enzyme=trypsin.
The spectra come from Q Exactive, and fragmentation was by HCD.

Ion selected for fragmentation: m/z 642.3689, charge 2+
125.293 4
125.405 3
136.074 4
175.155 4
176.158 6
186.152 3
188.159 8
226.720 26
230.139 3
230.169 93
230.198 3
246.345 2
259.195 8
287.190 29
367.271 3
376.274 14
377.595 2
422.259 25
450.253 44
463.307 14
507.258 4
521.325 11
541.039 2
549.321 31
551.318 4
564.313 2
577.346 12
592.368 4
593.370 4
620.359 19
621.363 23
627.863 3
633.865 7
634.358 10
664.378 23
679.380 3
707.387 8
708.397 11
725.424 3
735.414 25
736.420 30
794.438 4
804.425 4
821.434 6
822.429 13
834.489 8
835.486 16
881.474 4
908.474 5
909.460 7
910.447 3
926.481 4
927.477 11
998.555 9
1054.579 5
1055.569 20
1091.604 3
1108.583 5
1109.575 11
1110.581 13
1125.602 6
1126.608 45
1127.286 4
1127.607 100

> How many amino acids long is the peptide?
It has 8 residues.

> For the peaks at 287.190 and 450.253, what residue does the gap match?
gap=163.063; residue=tyrosine (Y); residue mass=163.063

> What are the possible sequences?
{"[TMT6plex]-GYVASNSK[TMT6plex]": "99%"}

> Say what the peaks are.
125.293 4 ?
125.405 3 ?
136.074 4 Imm-Y
175.155 4 ?
176.158 6 ?
186.152 3 ?
188.159 8 ?
226.720 26 ?
230.139 3 ?
230.169 93 cleaved tag
230.198 3 ?
246.345 2 ?
259.195 8 a1
287.190 29 b1
367.271 3 ?
376.274 14 y1
377.595 2 ?
422.259 25 a2
450.253 44 b2
463.307 14 y2
507.258 4 ?
521.325 11 a3
541.039 2 ?
549.321 31 b3
551.318 4 ?
564.313 2 ?
577.346 12 y3
592.368 4 a4
593.370 4 ?
620.359 19 b4
621.363 23 ?
627.863 3 ?
633.865 7 p-NH3²⁺
634.358 10 p-NH3²⁺ M+1
664.378 23 y4
679.380 3 ?
707.387 8 b5
708.397 11 ?
725.424 3 ?
735.414 25 y5
736.420 30 ?
794.438 4 ?
804.425 4 ?
821.434 6 b6
822.429 13 ?
834.489 8 y6
835.486 16 ?
881.474 4 ?
908.474 5 b7
909.460 7 ?
910.447 3 ?
926.481 4 ?
927.477 11 ?
998.555 9 ?
1054.579 5 ?
1055.569 20 ?
1091.604 3 ?
1108.583 5 ?
1109.575 11 ?
1110.581 13 ?
1125.602 6 ?
1126.608 45 ?
1127.286 4 ?
1127.607 100 ?

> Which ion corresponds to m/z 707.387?
m/z 707.387 corresponds to b5, i.e. the first 5 residues (GYVAS), charge 1+.

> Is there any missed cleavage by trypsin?
None.

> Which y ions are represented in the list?
y1, y2, y3, y4, y5 and y6.

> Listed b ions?
b1, b2, b3, b4, b5, b6 and b7.